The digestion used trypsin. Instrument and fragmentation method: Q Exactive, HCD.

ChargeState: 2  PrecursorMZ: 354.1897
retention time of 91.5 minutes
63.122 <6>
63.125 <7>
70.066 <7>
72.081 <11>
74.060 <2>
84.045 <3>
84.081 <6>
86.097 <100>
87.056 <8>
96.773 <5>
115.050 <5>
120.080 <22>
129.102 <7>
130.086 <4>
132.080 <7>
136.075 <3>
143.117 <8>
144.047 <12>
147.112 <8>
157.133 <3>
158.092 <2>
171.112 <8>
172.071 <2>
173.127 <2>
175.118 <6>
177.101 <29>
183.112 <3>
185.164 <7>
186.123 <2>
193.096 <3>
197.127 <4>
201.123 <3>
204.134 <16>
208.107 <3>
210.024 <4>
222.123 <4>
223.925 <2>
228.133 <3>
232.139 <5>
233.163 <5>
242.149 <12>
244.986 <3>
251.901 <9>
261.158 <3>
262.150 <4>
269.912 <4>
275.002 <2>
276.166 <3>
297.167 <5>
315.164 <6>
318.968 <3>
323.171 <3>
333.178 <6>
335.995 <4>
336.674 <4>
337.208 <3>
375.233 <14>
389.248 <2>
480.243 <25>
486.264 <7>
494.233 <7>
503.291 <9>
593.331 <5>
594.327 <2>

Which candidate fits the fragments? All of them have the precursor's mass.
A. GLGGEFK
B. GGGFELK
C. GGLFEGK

GGLFEGK (C). Matched b and y ions by option: 4 for A, 5 for B and 8 for C.

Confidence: confident, 98%
Assigned peaks:
- y1, 147.112
- y2, 204.134
- y3, 333.178
- y4, 480.243
- y5, 593.331
- y5²⁺, 297.167
- b2, 115.050
- b3, 228.133
- y1-H2O, 129.102
- y1-NH3, 130.086
- y2-H2O, 186.123
- y3-H2O, 315.164
- a2, 87.056
- internal-GL-CO, 143.117
- internal-GL, 171.112
- internal-LF-CO, 233.163
- internal-LF, 261.158
- imm(E-H2O), 84.045
- imm(K-NH3), 84.081
- imm(L/I), 86.097
- imm(F), 120.080